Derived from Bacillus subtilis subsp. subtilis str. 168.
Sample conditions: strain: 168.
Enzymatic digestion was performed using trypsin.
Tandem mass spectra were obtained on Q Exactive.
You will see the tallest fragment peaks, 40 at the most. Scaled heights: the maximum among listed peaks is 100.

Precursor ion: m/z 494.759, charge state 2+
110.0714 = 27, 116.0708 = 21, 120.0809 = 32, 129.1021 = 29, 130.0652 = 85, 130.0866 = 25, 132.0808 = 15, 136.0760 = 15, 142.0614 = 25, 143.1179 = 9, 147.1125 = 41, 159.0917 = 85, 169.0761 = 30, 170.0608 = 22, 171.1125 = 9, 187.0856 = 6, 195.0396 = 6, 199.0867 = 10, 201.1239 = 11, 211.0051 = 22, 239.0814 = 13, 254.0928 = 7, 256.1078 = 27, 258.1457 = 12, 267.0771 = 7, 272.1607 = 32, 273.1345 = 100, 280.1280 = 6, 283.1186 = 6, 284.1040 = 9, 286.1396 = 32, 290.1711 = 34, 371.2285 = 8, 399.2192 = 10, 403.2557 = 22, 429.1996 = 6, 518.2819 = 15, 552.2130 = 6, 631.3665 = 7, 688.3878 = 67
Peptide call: NWGLDIE(me)K
How sure: 0.90
Other candidates: none
Modifications: methylation on E7
Monoisotopic mass: 987.5025 Da
Share of listed intensity explained: 55%
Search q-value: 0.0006
Source protein: Ferredoxin--NADP reductase 2 (yumC, O05268)
Residues: 257-264
Taxon: Bacillus subtilis
Neutral mass: 987.503 Da
Residues whose order the peaks leave open: N1-W2
Assignments:
147.1125  y_1
290.1711  y_2
403.2557  y_3
518.2819  y_4
631.3665  y_5
688.3878  y_6
129.1021  y_1-18
130.0866  y_1-17
272.1607  y_2-18
283.1186  b_2-18
284.1040  b_2-17
273.1345  a_2
143.1179  internal GL-28
171.1125  internal GL
286.1396  internal GLD
159.0917  imm. W